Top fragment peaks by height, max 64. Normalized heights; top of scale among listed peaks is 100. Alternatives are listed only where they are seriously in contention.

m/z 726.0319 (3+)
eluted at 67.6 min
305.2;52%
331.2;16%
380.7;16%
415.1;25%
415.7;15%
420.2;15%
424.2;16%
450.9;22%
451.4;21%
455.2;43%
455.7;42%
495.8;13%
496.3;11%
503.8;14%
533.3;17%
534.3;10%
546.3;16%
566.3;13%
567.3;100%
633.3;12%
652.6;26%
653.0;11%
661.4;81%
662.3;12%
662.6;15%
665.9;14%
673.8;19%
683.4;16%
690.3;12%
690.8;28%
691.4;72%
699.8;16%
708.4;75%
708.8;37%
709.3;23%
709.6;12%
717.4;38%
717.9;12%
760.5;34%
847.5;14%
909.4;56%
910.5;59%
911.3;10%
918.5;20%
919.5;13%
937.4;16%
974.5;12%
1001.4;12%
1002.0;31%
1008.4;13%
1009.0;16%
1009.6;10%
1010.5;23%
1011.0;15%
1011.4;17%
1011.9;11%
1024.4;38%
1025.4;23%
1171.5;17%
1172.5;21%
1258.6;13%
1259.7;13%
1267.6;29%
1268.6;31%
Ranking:
1) [+304.2071]-DLQVSASFDPEHEIER (confidence 99%)
Modifications: a TMTpro tag on the N-terminus
Molecular formula: C88[13C]7H147N23[15N]2O33
Matched intensity: 36%
Bonds covered: 12 of 15
Protein's organism: Streptomyces formicae
Neutral mass: 2175.074 Da
What each peak is:
m/z 420.2: b1
m/z 455.2: y7^2
m/z 533.3: b2
m/z 546.3: y4
m/z 633.3: a3
m/z 661.4: b3
m/z 662.3: b3 M+1
m/z 673.8: b10-H2O^2
m/z 683.4: y5
m/z 708.8: y12^2
m/z 760.5: b4
m/z 847.5: b5
m/z 909.4: y7
m/z 918.5: b6
m/z 919.5: b6 M+1
m/z 1002.0: b15^2
m/z 1024.4: y8
m/z 1025.4: y8 M+1
m/z 1171.5: y9
m/z 1258.6: y10
m/z 1259.7: y10 M+1
m/z 1267.6: b9

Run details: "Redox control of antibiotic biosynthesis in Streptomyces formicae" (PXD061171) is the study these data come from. Sampled organism(s): Streptomyces formicae. Experimental condition: material: whole-cell biomass; medium: SFM agar; time: 5 days growth. The protease here was trypsin. Mass spectrometer: Orbitrap Eclipse. Fragmentation method: CID. Fragment tolerance: 0.5 m/z.